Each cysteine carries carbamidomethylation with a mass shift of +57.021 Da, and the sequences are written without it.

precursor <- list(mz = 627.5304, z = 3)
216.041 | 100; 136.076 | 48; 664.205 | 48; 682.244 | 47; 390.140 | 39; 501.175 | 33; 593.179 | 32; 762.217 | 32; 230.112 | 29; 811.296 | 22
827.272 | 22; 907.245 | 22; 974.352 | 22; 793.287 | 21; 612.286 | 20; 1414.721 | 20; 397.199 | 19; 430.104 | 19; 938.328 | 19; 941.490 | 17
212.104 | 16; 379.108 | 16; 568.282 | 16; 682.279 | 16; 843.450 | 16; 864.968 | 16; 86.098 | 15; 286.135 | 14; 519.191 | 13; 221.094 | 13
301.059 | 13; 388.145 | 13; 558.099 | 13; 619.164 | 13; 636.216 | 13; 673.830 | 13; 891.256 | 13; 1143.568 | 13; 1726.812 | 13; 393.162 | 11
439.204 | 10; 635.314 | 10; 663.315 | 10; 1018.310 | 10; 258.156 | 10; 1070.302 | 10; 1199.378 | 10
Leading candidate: Y(+79.97)GEYAY(+79.97)YEYEY(+79.97)K, 0.85 / Y(+79.97)GEYAYY(+79.97)EYEY(+79.97)K, 0.10
The doubt is over which residue is modified.
Modified residues: phosphorylation on Y1, phosphorylation on Y6 and phosphorylation on Y11
Precursor error: -0.8 ppm
Intensity explained: 52%
Cleavages seen: 9 of 11
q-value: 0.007
Observed mass: 1879.569 Da
Explained peaks, assuming the first: 390.140 is y2, 519.191 is y3, 682.244 is y4, 811.296 is y5, 974.352 is y6, 301.059 is b2, 430.104 is b3, 593.179 is b4, 664.205 is b5, 907.245 is b6, 1070.302 is b7, 501.175 is y3-H2O, 793.287 is y5-H2O, 1199.378 is y7-H2O, 636.216 is y8-NH3++, 216.041 is a1, 136.076 is imm. Y

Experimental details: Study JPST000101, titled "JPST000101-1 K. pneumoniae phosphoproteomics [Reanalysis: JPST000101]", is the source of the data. Sample from Klebsiella pneumoniae. The digestion used trypsin. Instrument: TripleTOF 5600.